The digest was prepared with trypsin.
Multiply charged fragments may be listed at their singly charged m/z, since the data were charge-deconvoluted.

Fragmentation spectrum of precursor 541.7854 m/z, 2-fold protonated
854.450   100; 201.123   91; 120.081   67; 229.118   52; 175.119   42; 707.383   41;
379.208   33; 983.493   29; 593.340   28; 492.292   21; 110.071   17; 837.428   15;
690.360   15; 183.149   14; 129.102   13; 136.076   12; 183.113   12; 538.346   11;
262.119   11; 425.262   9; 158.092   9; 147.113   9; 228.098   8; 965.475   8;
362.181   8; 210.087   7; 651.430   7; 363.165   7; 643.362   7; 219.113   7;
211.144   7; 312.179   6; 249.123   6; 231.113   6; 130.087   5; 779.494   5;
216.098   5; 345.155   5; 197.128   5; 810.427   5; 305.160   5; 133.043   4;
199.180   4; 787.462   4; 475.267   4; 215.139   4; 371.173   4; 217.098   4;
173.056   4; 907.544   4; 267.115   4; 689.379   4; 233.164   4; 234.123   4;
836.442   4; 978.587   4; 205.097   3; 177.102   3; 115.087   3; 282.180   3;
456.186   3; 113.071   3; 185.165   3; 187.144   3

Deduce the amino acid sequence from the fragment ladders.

The precursor at m/z 541.7854, charge 2+, has a neutral mass of 1081.556 Da.

The y ions, taken from the C-terminus, build up from water plus a proton (19.018):
y1 175.119: +156.101 = R
y3 379.208: +204.089 = a gap that may be F + G (this step gives no order)
y4 492.292: +113.084 = L/I
y5 593.340: +101.048 = T
y6 707.383: +114.043 = N
y7 854.450: +147.067 = F
y8 983.493: +129.043 = E
From the last y ion up to MH+: 99.07 = V

These steps get as far as VEFNTL{204.089}R, leaving the gaps open. Mass does not tell L from I, so L stands for either.

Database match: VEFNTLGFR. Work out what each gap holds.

Gap 204.089 -> GF (204.090)
Total: 1081.556 Da calculated, 1081.556 Da from the precursor.

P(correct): 0.99
Fragment assignments:
m/z 120.081: F immonium
m/z 158.092: y1-NH3
m/z 175.119: y1
m/z 177.102: internal-GF-CO
m/z 187.144: internal-TL-CO
m/z 197.128: internal-TL-H2O
m/z 201.123: a2
m/z 205.097: internal-GF
m/z 215.139: internal-TL
m/z 216.098: internal-NT
m/z 229.118: b2
m/z 234.123: internal-FN-CO
m/z 262.119: internal-FN
m/z 305.160: y2-NH3
m/z 345.155: internal-FNT-H2O
m/z 362.181: y3-NH3
m/z 363.165: internal-FNT
m/z 379.208: y3
m/z 475.267: y4-NH3
m/z 492.292: y4
m/z 593.340: y5
m/z 689.379: y6-H2O
m/z 690.360: y6-NH3
m/z 707.383: y6
m/z 836.442: y7-H2O
m/z 837.428: y7-NH3
m/z 854.450: y7
m/z 965.475: y8-H2O
m/z 983.493: y8